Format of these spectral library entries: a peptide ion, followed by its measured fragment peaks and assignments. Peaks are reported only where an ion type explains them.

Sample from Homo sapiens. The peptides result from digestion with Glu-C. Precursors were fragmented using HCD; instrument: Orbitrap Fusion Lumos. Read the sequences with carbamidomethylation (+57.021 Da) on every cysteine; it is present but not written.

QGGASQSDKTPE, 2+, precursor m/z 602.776
101.071 : 3 <a_1>
186.088 : 5 <b_2>
198.087 : 2 <int(SQ-18)>
216.098 : 4 <int(SQ)>
243.109 : 3 <b_3>
245.113 : 100 <y_2>
296.135 : 3 <b_4-18>
297.120 : 7 <b_4-17>
314.146 : 3 <b_4>
328.151 : 3 <y_3-18>
331.162 : 3 <int(SDK)>
346.161 : 9 <y_3>
383.168 : 3 <b_5-18>
384.152 : 7 <b_5-17>
401.179 : 2 <b_5>
432.209 : 7 <int(SDKT)>
471.718 : 5 <b_10-18^2>
474.256 : 2 <y_4>
511.228 : 2 <b_6-18>
512.212 : 2 <b_6-17>
589.284 : 3 <y_5>
593.772 : 19 <parent-18^2>
594.273 : 24 <parent-18^2+i>
599.243 : 3 <b_7-17>
676.315 : 8 <y_6>
713.286 : 5 <b_8-18>
804.374 : 2 <y_7>
841.378 : 9 <b_9-18>
859.389 : 3 <b_9>
891.405 : 6 <y_8>
942.426 : 5 <b_10-18>
943.412 : 24 <b_10-17>
960.437 : 7 <b_10>
1019.464 : 3 <y_10>
1076.484 : 2 <y_11>
Confidence: 99%

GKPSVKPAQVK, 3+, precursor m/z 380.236
84.045 : 2 <Q-17 immonium>
84.081 : 16 <K-17 immonium>
101.071 : 1 <Q immonium>
129.102 : 100 <y_1-18>
130.086 : 4 <y_1-17>
147.113 : 6 <y_1>
169.097 : 6 <b_2-17>
186.124 : 11 <b_2>
228.171 : 3 <y_2-18>
246.181 : 4 <y_2>
266.150 : 8 <b_3-17>
271.669 : 4 <y_5^2>
284.161 : 4 <int(PSV)>
297.156 : 13 <int(PAQ)>
318.531 : 2 <y_9^3>
335.716 : 2 <y_6^2>
356.229 : 2 <y_3-18>
357.214 : 2 <y_3-17>
374.241 : 2 <y_3>
396.225 : 6 <int(PAQV)>
412.256 : 4 <int(KPSV)>
428.767 : 4 <y_8^2>
445.277 : 4 <y_4>
477.293 : 9 <y_9^2>
542.330 : 32 <y_5>
670.425 : 8 <y_6>
769.493 : 4 <y_7>
856.524 : 7 <y_8>
Confidence: 99%